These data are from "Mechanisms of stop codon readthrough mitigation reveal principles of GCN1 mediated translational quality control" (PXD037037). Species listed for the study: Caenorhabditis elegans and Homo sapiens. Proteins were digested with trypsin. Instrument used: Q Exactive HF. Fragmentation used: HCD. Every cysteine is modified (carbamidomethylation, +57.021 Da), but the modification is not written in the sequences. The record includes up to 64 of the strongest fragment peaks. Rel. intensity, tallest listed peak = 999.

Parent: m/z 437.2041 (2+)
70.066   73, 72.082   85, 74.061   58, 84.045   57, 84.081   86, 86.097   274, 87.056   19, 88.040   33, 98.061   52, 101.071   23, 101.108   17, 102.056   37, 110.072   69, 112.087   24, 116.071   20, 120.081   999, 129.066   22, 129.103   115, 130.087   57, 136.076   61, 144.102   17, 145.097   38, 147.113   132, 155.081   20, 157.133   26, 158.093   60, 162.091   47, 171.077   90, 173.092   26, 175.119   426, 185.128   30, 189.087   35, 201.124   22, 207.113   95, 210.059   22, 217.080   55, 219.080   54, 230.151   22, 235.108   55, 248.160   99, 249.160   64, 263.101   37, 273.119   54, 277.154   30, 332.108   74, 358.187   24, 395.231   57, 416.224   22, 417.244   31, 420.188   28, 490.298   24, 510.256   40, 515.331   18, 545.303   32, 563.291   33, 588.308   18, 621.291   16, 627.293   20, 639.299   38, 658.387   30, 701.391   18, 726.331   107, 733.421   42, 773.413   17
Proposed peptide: ESDFFTK (about even)
Precursor neutral mass: 872.394 Da
Assigned peaks: 120.081 [imm(F)]; 147.113 [y1]; 129.103 [y1-H2O]; 248.160 [y2]; 84.081 [imm(K-NH3)]; 332.108 [b3]; 74.061 [imm(T)]; 130.087 [y1-NH3]; 395.231 [y3]; 84.045 [imm(E-H2O)]; 217.080 [b2]; 102.056 [a1]; 189.087 [a2]; 88.040 [imm(D)]; 230.151 [y2-H2O]; 101.108 [imm(K)]